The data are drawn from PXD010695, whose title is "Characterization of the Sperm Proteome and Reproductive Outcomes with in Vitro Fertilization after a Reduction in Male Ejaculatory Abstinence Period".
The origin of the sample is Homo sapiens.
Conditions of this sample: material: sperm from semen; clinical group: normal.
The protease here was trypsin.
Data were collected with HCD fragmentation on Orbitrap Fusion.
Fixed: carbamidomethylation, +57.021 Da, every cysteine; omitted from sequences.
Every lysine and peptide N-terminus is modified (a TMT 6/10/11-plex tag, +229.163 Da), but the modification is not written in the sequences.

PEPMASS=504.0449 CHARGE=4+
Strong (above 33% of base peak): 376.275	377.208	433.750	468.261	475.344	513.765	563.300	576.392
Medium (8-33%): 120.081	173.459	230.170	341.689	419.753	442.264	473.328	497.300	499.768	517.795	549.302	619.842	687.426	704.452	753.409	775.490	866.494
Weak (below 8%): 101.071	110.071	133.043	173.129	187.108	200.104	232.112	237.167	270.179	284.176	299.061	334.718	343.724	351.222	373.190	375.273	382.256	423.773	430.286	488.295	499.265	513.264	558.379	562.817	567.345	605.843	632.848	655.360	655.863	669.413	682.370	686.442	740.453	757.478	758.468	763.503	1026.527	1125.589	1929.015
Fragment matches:
376.28	y1
475.34	y2
576.39	y3
704.45	y4
775.49	y5
430.29	b2
567.35	b3
284.18	b3^2
682.37	b4
341.69	b4^2
753.41	b5
377.21	b5^2
866.49	b6
433.75	b6^2
1026.53	b7
513.77	b7^2
1125.59	b8
563.30	b8^2
619.84	b9^2
655.36	b10^2
558.38	y3-H2O
686.44	y4-H2O
687.43	y4-NH3
343.72	y4-H2O^2
757.48	y5-H2O
200.10	int AQ
373.19	int LCV
101.07	Q immonium
110.07	H immonium
133.04	C(cam) immonium
230.17	tag ion
655.86	b10^2+i
Rank 1: SLHDALCVLAQTVK, probability 0.99
Mods: only the fixed ones | Formula: C83[13C]8H155N21[15N]2O25S | Mass error: +0.5 ppm | Bonds covered: 12 of 13 | Neutral mass: 2012.150 Da | Residues whose order the peaks leave open: S1-L2